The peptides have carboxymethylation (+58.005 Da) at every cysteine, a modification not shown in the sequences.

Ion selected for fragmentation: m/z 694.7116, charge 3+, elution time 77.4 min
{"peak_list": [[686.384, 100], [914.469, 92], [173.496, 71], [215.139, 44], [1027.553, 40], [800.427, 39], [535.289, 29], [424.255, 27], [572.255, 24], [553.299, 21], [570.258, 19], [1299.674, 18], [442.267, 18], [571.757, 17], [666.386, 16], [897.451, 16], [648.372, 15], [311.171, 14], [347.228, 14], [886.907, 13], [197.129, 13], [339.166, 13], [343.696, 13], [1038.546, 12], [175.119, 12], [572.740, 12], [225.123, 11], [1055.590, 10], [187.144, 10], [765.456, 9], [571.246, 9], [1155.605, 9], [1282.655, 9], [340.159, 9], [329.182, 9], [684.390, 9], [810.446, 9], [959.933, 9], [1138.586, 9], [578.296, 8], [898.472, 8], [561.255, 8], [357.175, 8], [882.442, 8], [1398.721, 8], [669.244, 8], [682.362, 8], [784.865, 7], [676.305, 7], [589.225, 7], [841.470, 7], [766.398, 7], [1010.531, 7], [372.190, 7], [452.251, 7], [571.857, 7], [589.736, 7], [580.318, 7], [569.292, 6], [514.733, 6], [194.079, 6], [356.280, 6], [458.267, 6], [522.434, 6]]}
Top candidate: ELGGITIVGSQINNPNQSIK
Match probability: 0.90
Other contenders: none
Elemental formula: C89H152N26O31
Theoretical neutral mass: 2081.1117 Da
Precursor mass error: +0.6 ppm
Intensity explained: 55%
Bonds covered: 9 of 19
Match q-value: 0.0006
Fragment ions:
ion	m/z
y6+	686.384
y8+	914.469
a2+	215.139
y9+	1027.553
y7+	800.427
b6-H2O+	553.299
y12+	1299.674
b7-H2O+	666.386
y8-NH3+	897.451
y3+	347.228
b4-H2O+	339.166
y6++	343.696
b11-NH3+	1038.546
b2-H2O+	225.123
b11+	1055.590
b8-H2O+	765.456
y10+	1155.605
y12-NH3+	1282.655
int. PNQ	340.159
a4+	329.182
b7+	684.390
y10-NH3+	1138.586
b4+	357.175
y13+	1398.721
y9-NH3+	1010.531
int. VGSQ	372.190
b5-H2O+	452.251
y4-NH3+	458.267

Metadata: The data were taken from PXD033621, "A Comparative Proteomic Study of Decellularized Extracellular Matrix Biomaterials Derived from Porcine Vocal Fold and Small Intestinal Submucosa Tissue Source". In terms of species, the sample is from Sus scrofa. Sample conditions: material: small intestinal submucosa; treatment: decellularized (commercial). Protein cleavage by trypsin. The peptides were measured on Orbitrap Fusion.